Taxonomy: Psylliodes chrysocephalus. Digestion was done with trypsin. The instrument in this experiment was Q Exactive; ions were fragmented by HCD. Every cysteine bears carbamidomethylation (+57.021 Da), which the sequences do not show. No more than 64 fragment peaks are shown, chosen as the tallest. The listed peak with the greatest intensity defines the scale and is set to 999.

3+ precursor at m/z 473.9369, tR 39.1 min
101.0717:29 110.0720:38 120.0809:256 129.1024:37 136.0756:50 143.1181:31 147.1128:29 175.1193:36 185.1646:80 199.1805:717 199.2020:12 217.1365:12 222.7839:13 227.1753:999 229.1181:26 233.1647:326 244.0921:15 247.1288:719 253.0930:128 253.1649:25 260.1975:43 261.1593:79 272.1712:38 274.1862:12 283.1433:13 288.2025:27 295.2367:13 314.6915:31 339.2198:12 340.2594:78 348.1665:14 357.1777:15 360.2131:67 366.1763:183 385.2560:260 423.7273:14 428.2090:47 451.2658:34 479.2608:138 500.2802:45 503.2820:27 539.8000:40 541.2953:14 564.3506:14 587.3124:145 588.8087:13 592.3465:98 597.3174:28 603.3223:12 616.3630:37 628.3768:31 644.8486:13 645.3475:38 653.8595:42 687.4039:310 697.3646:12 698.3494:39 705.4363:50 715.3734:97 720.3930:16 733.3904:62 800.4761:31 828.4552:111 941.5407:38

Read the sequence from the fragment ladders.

The neutral mass is 1418.789 Da for the 3+ precursor at m/z 473.9369.

For the y series, read from the C-terminus and start from water plus a proton (19.018):
y2 272.1712: +253.1534 = maybe P + R; order not shown
y3 385.2560: +113.0848 = L/I
y4 500.2802: +115.0242 = D
y5 587.3124: +87.0322 = S
y6 715.3734: +128.0610 = Q
y7 828.4552: +113.0818 = L/I
y8 941.5407: +113.0855 = L/I
Spacing between the final y ion and MH+: 478.26 = an unassigned stretch

The b series goes from the N-terminus, and its starting value is a proton (1.007):
b2 227.1753: +226.1680 = perhaps L/I + L/I
b4 479.2608: +252.0855 = maybe D + H; order not shown
b5 592.3465: +113.0857 = L/I

Sequence with mass gaps: [226.1680][252.0855]LLQSDL[253.1534]. Each L may be isoleucine.

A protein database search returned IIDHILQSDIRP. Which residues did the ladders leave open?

226.1680 Da is II, whose residues add up to 226.168.
252.0855 Da is DH, whose residues add up to 252.086.
253.1534 Da is RP, whose residues add up to 253.154.
The peptide's calculated mass is 1418.788 Da.

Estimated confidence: near certain
Marked peaks: 101.0717 immonium Q, 110.0720 immonium H, 199.1805 a2+, 227.1753 b2+, 229.1181 internal-ID, 253.0930 internal-DH, 272.1712 y2+, 366.1763 internal-IDH, 385.2560 y3+, 451.2658 a4+, 479.2608 b4+, 500.2802 y4+, 539.8000 y9++, 564.3506 a5+, 587.3124 y5+, 588.8087 y10-NH3++, 592.3465 b5+, 597.3174 y10++, 644.8486 y11-H2O++, 645.3475 y11-NH3++, 653.8595 y11++, 697.3646 y6-H2O+, 698.3494 y6-NH3+, 715.3734 y6+, 828.4552 y7+, 941.5407 y8+